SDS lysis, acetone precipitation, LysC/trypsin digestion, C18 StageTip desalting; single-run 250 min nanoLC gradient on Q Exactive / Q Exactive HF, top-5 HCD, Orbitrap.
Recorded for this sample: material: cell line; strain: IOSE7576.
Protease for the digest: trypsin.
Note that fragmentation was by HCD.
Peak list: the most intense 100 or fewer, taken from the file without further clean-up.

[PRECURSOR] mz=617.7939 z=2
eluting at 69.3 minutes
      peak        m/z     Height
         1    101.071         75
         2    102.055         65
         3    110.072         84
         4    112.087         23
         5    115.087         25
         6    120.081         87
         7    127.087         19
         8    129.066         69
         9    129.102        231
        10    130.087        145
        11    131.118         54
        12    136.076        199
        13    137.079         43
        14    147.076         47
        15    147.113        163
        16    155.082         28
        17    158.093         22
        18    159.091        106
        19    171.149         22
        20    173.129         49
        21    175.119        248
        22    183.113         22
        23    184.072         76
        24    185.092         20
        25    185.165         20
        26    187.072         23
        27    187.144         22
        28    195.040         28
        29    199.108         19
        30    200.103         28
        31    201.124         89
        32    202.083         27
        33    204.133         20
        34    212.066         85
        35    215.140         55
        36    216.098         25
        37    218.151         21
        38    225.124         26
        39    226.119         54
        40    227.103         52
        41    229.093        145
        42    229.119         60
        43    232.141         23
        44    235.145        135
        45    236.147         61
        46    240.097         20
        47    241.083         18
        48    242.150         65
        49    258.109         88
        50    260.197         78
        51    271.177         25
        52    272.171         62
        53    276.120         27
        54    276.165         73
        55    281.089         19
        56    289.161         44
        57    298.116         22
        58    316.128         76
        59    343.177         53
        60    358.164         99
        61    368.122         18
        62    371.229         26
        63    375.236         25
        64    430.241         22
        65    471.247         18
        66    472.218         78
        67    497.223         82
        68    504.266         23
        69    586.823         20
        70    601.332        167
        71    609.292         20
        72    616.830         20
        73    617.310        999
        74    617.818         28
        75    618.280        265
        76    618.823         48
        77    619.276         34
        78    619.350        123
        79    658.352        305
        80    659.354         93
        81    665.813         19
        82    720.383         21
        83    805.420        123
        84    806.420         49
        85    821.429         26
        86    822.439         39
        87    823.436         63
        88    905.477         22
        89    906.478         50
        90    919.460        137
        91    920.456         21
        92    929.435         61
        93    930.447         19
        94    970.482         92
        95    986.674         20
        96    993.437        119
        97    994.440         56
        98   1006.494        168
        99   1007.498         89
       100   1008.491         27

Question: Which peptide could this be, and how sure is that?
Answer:
1. NNSNFGPEVTR 99%

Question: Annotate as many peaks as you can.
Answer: 175.119 y(1); 276.165 y(2); 375.236 y(3); 601.332 y(5); 658.352 y(6); 805.420 y(7); 919.460 y(8); 1006.494 y(9); 229.093 b(2); 316.128 b(3); 158.093 y(1)-17; 212.066 b(2)-17; 298.116 b(3)-18; 102.055 imm(E); 112.087 imm(R-17); 120.081 imm(F); 659.354 y(6) M+1; 806.420 y(7) M+1; 920.456 y(8) M+1; 1007.498 y(9) M+1